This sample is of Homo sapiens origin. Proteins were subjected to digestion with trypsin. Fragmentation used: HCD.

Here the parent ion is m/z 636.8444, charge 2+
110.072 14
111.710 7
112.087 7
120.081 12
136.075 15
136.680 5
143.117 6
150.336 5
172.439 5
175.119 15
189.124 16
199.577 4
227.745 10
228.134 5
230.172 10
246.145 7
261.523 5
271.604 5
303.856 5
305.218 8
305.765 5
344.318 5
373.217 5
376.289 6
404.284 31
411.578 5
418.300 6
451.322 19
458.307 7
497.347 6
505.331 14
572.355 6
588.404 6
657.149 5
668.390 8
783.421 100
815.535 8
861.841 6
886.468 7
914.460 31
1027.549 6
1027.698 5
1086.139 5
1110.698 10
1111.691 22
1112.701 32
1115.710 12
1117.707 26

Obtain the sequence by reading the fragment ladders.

The 2+ precursor at m/z 636.8444 corresponds to a neutral mass of 1271.674 Da.

b series, read from the N-terminus, starting from a proton (1.007):
b1 404.284: +403.277 = V with the terminal +304.21
b2 505.331: +101.047 = T
b3 668.390: +163.059 = Y
b4 783.421: +115.031 = D
b5 914.460: +131.039 = M
b6 1027.549: +113.089 = L/I
The gap from the last b ion to the whole peptide (MH+, less water) is 227.12, which corresponds to possibly A + R, or L/I + N, or Q + V (order not shown)

What the steps support is [+304.2071]-VTYDML[227.12 Da]; they leave the rest open. Mass does not tell L from I, so L stands for either.

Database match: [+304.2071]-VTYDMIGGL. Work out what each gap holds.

Gap 227.12 -> GGL (227.127)
Calculated mass 1271.676 Da; observed 1271.674 Da.

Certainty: firm
Marked peaks:
  189.12 y2
  246.15 y3
  404.28 b1
  505.33 b2
  668.39 b3
  783.42 b4
  914.46 b5
  1027.55 b6
  228.13 y3-H2O
  376.29 a1
  886.47 a5
  136.08 immonium Y